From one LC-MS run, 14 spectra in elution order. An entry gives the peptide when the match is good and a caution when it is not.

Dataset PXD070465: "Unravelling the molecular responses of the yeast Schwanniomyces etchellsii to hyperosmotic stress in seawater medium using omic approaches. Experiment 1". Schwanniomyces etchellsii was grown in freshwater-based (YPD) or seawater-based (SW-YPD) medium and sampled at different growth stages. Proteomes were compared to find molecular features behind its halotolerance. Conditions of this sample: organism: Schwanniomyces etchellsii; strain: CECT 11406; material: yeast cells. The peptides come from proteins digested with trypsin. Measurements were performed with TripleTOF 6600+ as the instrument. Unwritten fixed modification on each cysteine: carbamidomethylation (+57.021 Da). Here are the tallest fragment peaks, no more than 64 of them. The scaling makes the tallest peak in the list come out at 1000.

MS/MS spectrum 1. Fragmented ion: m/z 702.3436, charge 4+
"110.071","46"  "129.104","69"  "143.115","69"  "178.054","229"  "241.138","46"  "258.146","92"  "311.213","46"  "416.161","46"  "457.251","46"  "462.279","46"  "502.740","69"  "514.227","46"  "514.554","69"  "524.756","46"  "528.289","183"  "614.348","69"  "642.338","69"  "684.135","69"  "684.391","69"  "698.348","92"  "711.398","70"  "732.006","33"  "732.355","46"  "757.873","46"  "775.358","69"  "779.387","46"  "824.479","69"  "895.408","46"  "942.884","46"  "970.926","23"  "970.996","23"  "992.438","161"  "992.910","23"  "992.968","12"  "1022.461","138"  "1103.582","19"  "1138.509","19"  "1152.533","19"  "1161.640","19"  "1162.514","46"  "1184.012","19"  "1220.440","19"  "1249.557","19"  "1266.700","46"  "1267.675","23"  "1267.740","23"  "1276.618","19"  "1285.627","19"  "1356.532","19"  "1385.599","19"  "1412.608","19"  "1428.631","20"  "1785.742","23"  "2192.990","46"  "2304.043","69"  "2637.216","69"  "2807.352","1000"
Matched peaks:
  528.289 y5
  1022.461 y9
  258.146 b3
  711.398 b7
  143.115 a2
  502.740 y9-H2O 2+
  614.348 b6
  642.338 y6
  824.479 b8
  2304.043 y20-H2O
  110.071 imm. H
  457.251 y4
  462.279 b9 2+
  514.227 y13 3+
  779.387 y7
  1266.700 b12
  2192.990 y19
  1152.533 y20-H2O 2+
  1385.599 y12-H2O
Candidates, best first:
* VASVKEPIVVEDHEHDQDHNAGQPR | highly likely
Monoisotopic mass: 2805.3430 Da
Order not shown by the fragments: V1-S3, V4-E6, V10-D12, H13-D16, Q17-D18, G22-R25

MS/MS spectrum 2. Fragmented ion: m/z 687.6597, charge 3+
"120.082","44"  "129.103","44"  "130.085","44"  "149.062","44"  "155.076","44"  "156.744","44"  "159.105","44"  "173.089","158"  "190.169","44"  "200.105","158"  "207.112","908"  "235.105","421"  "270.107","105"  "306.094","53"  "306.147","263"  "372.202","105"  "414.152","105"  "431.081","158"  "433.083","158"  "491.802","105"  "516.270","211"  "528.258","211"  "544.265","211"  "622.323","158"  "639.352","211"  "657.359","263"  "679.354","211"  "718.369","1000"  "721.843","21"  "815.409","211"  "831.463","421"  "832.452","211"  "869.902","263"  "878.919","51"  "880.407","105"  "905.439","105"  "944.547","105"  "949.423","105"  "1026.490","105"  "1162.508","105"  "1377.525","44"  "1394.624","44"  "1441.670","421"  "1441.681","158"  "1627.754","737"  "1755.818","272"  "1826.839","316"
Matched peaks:
  207.112 a2
  1627.754 y15
  235.105 b2
  1441.670 y13
  1826.839 y17
  1755.818 y16
  306.147 b3
  869.902 y16-NH3 2+
  880.407 y8-H2O
  905.439 y17-NH3 2+
  949.423 b18-NH3 2+
  1026.490 y9
  120.082 imm. F
  129.103 y1-H2O
  130.085 y1-NH3
Candidates, best first:
* SFAQSVSDNVQQGHDDAKK | highly likely
Monoisotopic mass: 2059.9559 Da
Order not shown by the fragments: S1-F2, S5-V6, S7-V10, Q11-K19

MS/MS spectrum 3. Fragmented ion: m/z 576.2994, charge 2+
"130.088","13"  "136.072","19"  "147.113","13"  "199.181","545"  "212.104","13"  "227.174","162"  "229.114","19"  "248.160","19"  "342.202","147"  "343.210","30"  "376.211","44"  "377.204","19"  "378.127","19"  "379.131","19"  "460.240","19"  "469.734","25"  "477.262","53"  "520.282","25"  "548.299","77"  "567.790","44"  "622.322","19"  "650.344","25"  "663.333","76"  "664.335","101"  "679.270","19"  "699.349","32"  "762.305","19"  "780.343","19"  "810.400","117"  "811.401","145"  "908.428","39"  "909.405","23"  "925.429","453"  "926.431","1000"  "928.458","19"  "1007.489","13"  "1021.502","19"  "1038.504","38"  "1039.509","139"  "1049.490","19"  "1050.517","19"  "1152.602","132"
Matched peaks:
  199.181 a2
  925.429 y8
  227.174 b2
  342.202 b3
  810.400 y7
  548.299 y5
  663.333 y6
  477.262 y4
  567.790 precursor-NH3 2+
  1038.504 y9
  460.240 y4-NH3
  248.160 y2
  378.127 internal DFD
  1021.502 y9-NH3
  130.088 y1-NH3
  147.113 y1
Candidates, best first:
* LIDFDATQTK | almost certain
Monoisotopic mass: 1150.5870 Da
Order not shown by the fragments: T7-Q8

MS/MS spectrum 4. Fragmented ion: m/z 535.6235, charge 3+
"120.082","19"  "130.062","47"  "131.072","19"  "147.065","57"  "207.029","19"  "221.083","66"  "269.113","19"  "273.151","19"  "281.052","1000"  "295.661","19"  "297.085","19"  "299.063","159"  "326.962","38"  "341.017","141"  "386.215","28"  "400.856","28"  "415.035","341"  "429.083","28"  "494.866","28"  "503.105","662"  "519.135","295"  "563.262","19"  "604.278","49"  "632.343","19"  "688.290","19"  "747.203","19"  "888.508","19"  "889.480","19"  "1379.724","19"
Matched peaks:
  604.278 y5
  386.215 y3
  120.082 imm. F
  888.508 b9
Candidates, best first:
* IKVASGFGQISMPNR | about even

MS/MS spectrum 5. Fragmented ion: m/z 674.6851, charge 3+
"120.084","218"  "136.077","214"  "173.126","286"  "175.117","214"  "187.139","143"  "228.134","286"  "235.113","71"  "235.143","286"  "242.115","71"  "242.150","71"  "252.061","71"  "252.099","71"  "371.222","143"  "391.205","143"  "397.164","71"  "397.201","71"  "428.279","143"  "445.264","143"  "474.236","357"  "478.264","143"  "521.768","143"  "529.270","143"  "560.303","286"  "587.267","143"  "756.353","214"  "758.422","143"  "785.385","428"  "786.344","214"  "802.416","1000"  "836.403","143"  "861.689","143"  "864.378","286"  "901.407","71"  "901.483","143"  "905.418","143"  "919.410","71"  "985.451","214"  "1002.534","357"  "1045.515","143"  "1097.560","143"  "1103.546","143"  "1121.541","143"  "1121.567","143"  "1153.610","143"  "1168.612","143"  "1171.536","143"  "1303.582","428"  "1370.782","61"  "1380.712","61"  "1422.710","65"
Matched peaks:
  802.416 y7
  785.385 y7-NH3
  474.236 b5-H2O
  1002.534 y9
  235.143 a2
  136.077 imm. Y
  175.117 y1
  391.205 b4
  836.403 b8
  901.483 y8
  1103.546 b11-H2O
  1121.567 b11
  1370.782 y13
Candidates, best first:
* VYGATCIAAITVQNTQGVR | highly likely
Monoisotopic mass: 2021.0364 Da
Order not shown by the fragments: V1-A4, T5-C6, I7-A8, A9-I10, Q13-V18

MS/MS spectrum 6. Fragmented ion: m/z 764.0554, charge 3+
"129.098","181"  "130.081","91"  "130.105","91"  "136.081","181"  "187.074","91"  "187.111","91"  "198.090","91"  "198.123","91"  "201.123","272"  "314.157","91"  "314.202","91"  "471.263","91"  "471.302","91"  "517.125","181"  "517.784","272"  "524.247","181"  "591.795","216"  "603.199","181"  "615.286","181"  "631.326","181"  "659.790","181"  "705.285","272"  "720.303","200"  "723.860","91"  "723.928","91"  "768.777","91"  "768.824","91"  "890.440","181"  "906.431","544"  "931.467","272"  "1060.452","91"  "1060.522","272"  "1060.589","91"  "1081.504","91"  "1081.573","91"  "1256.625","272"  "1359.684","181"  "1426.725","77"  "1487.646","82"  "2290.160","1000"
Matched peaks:
  1060.522 b9
  1256.625 b11
  517.784 y8 2+
  705.285 b6
  931.467 b8
  1359.684 y11
  187.111 b2
Candidates, best first:
* VSDKCDLLEPVKPFVEQMR | about even

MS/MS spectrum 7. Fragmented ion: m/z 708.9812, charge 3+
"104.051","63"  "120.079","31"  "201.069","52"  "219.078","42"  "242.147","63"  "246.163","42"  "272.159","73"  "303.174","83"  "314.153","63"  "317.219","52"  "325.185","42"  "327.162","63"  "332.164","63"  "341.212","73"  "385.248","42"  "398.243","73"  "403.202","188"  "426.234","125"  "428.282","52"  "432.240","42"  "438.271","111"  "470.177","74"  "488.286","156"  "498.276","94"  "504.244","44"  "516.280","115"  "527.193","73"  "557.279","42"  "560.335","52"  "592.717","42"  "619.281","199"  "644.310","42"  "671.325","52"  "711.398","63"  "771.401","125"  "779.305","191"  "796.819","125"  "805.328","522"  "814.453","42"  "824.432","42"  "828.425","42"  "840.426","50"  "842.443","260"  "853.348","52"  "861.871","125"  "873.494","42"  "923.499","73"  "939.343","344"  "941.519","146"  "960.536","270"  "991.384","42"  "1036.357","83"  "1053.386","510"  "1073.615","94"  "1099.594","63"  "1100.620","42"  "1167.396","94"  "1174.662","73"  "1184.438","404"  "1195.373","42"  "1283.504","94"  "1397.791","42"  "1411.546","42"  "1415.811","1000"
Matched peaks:
  805.328 y15 2+
  1053.386 y9
  1184.438 y10
  939.343 y8
  842.443 b9
  619.281 y6
  779.305 y7
  403.202 b4
  488.286 a5
  941.519 b10
  426.234 internal PTGAV
  771.401 b8
  796.819 y15-NH3 2+
  861.871 y16 2+
  516.280 b5
  498.276 b5-H2O
  1167.396 y10-NH3
  1283.504 y11
  303.174 y3
  1036.357 y9-NH3
  470.177 y8 2+
  272.159 internal SLA
  527.193 y9 2+
  923.499 b10-H2O
  104.051 imm. M
  314.153 b3-H2O
  332.164 b3
  201.069 b2-H2O
  853.348 y16-NH3 2+
  504.244 y5
  824.432 b9-H2O
  219.078 b2
  557.279 internal PTGAVM
  592.717 y10 2+
  814.453 a9
  1411.546 y13
Candidates, best first:
* MSLALPTGAVMNCCDNSGAR | almost certain
Monoisotopic mass: 2123.9221 Da
Order not shown by the fragments: M1-S2, P6-T7, N16-S17, G18-R20
Probable co-eluting peptide: GLATISAEIKDLGK (2+, m/z 708.41): b3 242.147, y3 317.219, y9 960.536, y10 1073.615, b11 1099.594, y11 1174.662

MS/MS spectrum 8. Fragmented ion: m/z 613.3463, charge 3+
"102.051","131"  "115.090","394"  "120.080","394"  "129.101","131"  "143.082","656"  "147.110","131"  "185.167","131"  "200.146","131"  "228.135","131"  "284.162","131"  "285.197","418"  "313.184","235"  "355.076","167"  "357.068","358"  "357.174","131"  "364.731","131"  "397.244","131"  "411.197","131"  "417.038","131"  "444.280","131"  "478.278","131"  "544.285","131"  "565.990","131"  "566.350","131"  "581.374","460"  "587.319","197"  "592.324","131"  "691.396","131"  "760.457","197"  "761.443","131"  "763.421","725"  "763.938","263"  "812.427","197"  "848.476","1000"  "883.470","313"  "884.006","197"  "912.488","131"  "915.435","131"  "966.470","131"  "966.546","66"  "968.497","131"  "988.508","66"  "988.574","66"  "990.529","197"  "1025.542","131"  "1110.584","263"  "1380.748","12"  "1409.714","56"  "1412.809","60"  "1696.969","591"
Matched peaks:
  848.476 y15 2+
  763.421 y13 2+
  143.082 b2
  581.374 y5
  120.080 imm. F
  883.470 b9
  1110.584 b11
  313.184 b4
  884.006 y16 2+
  129.101 y1-H2O
  147.110 y1
  357.174 internal GLAD
  364.731 y6 2+
  478.278 y8 2+
  565.990 y15 3+
Candidates, best first:
* AAGLADRLDLNFALIHK | highly likely
Monoisotopic mass: 1837.0210 Da
Order not shown by the fragments: G3-L4, A5-D9, L10-N11, A13-H16

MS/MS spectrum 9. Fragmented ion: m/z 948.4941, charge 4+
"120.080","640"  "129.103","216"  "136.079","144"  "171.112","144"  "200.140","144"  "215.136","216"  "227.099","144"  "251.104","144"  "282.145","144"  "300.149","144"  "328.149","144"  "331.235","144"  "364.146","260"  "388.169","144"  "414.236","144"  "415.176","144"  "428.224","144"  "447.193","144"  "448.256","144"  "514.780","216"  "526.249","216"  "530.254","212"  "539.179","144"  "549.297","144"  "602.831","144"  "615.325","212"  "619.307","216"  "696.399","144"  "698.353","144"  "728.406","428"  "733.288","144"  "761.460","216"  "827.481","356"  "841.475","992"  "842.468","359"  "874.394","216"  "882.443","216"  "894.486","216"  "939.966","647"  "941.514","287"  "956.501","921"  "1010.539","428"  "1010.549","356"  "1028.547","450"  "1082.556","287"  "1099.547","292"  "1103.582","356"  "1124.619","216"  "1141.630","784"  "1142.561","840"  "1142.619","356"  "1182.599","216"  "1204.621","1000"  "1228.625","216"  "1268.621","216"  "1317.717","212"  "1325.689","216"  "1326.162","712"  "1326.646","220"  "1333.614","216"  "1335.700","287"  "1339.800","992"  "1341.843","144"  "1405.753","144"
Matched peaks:
  1204.621 y11
  841.475 y8
  956.501 y9
  1141.630 b11
  120.080 imm. F
  1028.547 b10
  728.406 b6
  1010.539 b10-H2O
  827.481 b7
  1103.582 y10
  941.514 b9
  1335.700 b25-H2O 2+
  129.103 y1-H2O
  514.780 b10 2+
  526.249 internal PELAD
  882.443 b17-H2O 2+
  1124.619 b11-NH3
  1228.625 b23-H2O 2+
  1268.621 y23-NH3 2+
  1325.689 y24 2+
  1317.717 y12
  615.325 b5
  200.140 y2-H2O
  331.235 y3
  414.236 b7 2+
Candidates, best first:
* KHSVYIVGGSIPELADDKVYNTSLTFDPNGEIIAK | highly likely
Monoisotopic mass: 3789.9465 Da
Order not shown by the fragments: K1-Y5, P12-S23, P28-I32, I33-K35

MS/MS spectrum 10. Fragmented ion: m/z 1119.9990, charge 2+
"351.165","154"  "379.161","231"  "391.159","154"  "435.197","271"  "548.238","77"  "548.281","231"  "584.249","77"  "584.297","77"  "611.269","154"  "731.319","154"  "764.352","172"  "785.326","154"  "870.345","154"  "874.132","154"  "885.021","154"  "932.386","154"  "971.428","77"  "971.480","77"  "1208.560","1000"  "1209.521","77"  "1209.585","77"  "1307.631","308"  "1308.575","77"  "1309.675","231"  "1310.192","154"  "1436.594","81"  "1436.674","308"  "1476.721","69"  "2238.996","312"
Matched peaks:
  1208.560 y11
  2238.996 precursor
  1307.631 y12
  1436.674 y13
  435.197 y4
  379.161 internal SGAY
  548.281 y5
  764.352 y7
  785.326 b8-H2O
  932.386 b9
Candidates, best first:
* GSGAYGYFEVTDDITDICGAK | highly likely
Monoisotopic mass: 2237.9787 Da
Order not shown by the fragments: G1-F8, T11-I14, T15-D16, C18-K21

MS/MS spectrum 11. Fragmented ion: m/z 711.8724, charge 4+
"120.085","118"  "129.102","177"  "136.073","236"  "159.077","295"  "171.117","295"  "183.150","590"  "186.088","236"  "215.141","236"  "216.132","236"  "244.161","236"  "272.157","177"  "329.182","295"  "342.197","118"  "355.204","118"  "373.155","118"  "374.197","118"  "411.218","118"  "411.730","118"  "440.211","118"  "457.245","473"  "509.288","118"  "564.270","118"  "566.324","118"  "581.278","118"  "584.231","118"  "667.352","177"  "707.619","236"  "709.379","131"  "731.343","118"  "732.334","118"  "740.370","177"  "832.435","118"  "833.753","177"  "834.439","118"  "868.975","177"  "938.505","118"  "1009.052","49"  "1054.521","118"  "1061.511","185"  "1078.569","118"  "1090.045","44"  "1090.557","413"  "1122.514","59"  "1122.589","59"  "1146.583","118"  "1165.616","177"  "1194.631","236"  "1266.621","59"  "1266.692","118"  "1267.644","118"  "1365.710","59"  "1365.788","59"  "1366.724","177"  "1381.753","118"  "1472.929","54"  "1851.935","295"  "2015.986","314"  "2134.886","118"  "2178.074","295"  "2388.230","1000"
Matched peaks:
  2388.230 y21
  457.245 b5
  159.077 b2
  329.182 b4
  1851.935 y17
  2178.074 y19
  136.073 imm. Y
  186.088 internal GQ
  216.132 y2-H2O
  244.161 a3
  707.619 precursor-NH3 4+
  1194.631 y21 2+
  129.102 y1-H2O
  272.157 b3
  740.370 b14 2+
  868.975 y16 2+
  1165.616 y10
  709.379 y6
  355.204 y6 2+
  440.211 b5-NH3
  564.270 y5-NH3
  1365.710 y12
Candidates, best first:
* TGLGQPLYYDGVSKVTLDDIKEFASK | highly likely
Monoisotopic mass: 2843.4593 Da
Order not shown by the fragments: T1-G2, P6-L7, G11-K14, V15-T16, L17-I20, K21-K26

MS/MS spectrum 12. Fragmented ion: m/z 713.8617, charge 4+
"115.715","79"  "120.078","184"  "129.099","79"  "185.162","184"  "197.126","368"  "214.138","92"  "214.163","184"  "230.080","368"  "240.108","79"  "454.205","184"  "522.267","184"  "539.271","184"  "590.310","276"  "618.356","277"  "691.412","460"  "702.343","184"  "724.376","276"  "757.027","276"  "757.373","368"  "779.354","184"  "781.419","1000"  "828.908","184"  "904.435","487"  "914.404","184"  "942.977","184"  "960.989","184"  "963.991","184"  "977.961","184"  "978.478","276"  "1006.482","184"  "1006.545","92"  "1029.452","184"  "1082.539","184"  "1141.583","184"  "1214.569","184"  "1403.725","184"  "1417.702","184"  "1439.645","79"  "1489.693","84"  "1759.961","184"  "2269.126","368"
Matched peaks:
  781.419 y6
  904.435 b16-H2O 2+
  2269.126 y19
  618.356 y5
  590.310 y14 3+
  724.376 b7-H2O
  978.478 b17-NH3 2+
  120.078 imm. F
  977.961 b17-H2O 2+
  1006.482 y16 2+
  1082.539 y18-H2O 2+
  1141.583 y9
  1403.725 y11
Candidates, best first:
* QLDNISAVQDLHDYVNFVYSDKIR | highly likely
Monoisotopic mass: 2851.4141 Da
Order not shown by the fragments: Q1-I5, S6-V8, Q9-D10, L11-D13, Y14-V15, N16-V18, S20-R24

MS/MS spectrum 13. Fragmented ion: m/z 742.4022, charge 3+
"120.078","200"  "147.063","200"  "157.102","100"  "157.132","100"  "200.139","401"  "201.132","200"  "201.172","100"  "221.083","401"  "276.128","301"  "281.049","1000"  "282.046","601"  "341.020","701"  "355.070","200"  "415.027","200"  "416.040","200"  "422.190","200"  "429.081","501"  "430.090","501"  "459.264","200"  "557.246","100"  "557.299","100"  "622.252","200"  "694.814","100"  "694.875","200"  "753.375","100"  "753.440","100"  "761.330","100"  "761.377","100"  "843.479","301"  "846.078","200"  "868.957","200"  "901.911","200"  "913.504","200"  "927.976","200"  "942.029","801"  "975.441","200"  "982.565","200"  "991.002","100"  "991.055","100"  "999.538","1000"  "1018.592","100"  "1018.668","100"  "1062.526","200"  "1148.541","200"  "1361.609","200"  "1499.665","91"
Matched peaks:
  999.538 y18 2+
  942.029 y17 2+
  200.139 a2
  843.479 y7
  120.078 imm. F
  459.264 y4
  694.875 y12 2+
  913.504 y16 2+
Candidates, best first:
* NLDGPNIIGLFDIVREPQSK | highly likely
Monoisotopic mass: 2224.1852 Da
Order not shown by the fragments: N1-L2, P5-I8, G9-I13, V14-E16, P17-K20

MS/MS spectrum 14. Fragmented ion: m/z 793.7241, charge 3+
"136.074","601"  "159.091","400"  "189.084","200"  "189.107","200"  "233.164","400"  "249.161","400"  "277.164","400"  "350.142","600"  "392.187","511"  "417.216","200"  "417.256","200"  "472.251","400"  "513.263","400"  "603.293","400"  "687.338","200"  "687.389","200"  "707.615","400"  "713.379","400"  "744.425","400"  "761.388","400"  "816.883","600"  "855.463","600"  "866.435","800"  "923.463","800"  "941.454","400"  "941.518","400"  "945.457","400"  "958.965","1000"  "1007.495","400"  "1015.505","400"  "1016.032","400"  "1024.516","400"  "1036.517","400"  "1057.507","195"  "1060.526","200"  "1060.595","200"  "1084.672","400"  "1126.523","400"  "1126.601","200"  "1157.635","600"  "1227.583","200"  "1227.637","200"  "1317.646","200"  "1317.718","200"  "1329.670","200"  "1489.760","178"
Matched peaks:
  958.965 y15 2+
  866.435 y13 2+
  923.463 y14 2+
  136.074 imm. Y
  816.883 y12 2+
  1157.635 y9
  159.091 imm. W
  744.425 y6
  1015.505 y16 2+
  417.256 y3
  1317.646 y10
Candidates, best first:
* ADYLANVWECINWDIVNKR | highly likely
Monoisotopic mass: 2378.1478 Da
Order not shown by the fragments: A1-Y3, W8-E9, I11-W13, D14-V16, N17-R19